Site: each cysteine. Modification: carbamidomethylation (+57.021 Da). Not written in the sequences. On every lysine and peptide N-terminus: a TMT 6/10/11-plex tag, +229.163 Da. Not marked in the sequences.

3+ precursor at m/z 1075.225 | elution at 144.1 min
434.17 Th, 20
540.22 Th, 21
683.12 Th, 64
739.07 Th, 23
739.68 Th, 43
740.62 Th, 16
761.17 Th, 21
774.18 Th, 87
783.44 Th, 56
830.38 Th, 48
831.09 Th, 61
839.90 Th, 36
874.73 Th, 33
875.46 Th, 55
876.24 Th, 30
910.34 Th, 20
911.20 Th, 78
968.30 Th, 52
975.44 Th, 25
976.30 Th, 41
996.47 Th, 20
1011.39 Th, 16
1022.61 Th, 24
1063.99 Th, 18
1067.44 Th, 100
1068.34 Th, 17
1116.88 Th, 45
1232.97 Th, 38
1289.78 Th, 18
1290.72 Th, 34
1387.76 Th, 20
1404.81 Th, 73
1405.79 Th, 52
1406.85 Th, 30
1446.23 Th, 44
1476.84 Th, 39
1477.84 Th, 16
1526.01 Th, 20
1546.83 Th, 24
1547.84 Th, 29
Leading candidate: IDGHLNEALGDLSLAAN[Deamidated]GGSLTLNNVVCR (0.30); else IDGHLN[Deamidated]EALGDLSLAANGGSLTLNNVVCR (0.15)
The fragments leave the site open.
Observed mass: 3222.653 Da
Fragment annotation for the leading candidate:
434.17 y3
683.12 b11(2+)
739.68 b12(2+)
774.18 y15(2+)
839.90 b14(2+)
874.73 y7
875.46 b15(2+)
968.30 b17(2+)
975.44 y8
996.47 b18(2+)
1289.78 y12
1404.81 y13
1405.79 y13 M+1
1546.83 y15
1547.84 b13-NH3

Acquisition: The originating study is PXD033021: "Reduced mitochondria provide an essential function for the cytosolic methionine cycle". Origin (species): Paratrimastix pyriformis. Sample conditions: material: cells; tmt channels: differential centrifugation subcellular fractions (LOPIT). Digestion: trypsin. Run on Orbitrap Fusion, fragmented with CID. The fragment scans are low resolution (about ±0.5 m/z).